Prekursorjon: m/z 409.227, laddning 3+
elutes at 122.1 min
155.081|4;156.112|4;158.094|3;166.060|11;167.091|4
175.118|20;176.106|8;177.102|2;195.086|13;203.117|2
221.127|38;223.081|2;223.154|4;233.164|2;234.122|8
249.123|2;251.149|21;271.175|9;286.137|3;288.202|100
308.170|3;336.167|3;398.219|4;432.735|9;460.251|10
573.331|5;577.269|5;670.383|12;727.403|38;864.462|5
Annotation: y1 +R 175.118 | y2 +L 288.202 | y4 +GD 460.251 | y5 +L 573.331 | y6 +P 670.383 | y7 +G 727.403 | y8 +H 864.462 | y8^2 432.735 | b2 +TF 249.123 | y1-NH3 158.094 | y2-NH3 271.175 | a2 221.127 | GP internal 155.081 | HG-CO internal 167.091 | HG internal 195.086 | IH-CO internal 223.154 | IH internal 251.149 | LGD internal 286.137 | IHG internal 308.170 | FIH internal 398.219
First choice: TFIHGPLGDLR (very high, 99%)
Theoretical neutral mass: 1224.6615 Da; Matched intensity: 87%; Bond coverage: 8 of 10; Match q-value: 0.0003; Neutral mass: 1224.659 Da; Order taken from the database: T1-F2, G8-D9

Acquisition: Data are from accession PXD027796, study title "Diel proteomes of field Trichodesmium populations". The sample: organism: Trichodesmium; material: colonies of mixed morphology; setting: open ocean surface, subtropical Atlantic; extract: SDS protein extract, tryptic digest. Proteins were digested with trypsin. Instrument | Q Exactive HF.